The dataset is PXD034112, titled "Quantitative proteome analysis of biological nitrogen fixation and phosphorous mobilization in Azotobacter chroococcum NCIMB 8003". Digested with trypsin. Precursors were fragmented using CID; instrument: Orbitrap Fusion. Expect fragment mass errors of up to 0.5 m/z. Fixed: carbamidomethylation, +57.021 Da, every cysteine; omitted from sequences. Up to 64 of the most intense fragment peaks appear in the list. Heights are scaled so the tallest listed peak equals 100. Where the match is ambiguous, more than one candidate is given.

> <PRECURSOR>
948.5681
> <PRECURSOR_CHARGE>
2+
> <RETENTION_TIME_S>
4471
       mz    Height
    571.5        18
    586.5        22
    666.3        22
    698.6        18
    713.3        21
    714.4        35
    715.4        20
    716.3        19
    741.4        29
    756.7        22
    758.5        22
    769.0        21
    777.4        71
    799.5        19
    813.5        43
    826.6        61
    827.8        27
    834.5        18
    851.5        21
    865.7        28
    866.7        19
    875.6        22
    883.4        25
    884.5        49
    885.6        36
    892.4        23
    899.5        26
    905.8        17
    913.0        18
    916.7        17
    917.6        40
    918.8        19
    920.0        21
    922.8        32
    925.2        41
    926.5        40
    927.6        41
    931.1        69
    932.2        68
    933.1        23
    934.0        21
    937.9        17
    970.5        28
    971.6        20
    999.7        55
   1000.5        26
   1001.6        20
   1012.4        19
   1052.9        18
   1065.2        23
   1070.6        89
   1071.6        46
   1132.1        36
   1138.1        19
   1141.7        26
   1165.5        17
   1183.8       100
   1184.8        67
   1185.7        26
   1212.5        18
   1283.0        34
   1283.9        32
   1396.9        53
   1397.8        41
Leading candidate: MLVGVNVLADAVKATLGPK
Confidence: almost certain
Other candidates: none found
Modified residues: none
Calculated monoisotopic mass: 1895.0914 Da
Bonds covered: 9 of 18
Residues whose order the peaks leave open: M1-V5, A14-K19
Annotation:
ion	m/z
y6	586.5
b7	713.3
y7	714.4
y7 isotope	715.4
y8	813.5
b8 or y17(2+)	826.6
y9	884.5
y9 isotope	885.6
y10	999.7
b10	1012.4
y11	1070.6
y11 isotope	1071.6
y12	1183.8
y12 isotope	1184.8
y13	1283.0
y13 isotope	1283.9
y14	1396.9
y14 isotope	1397.8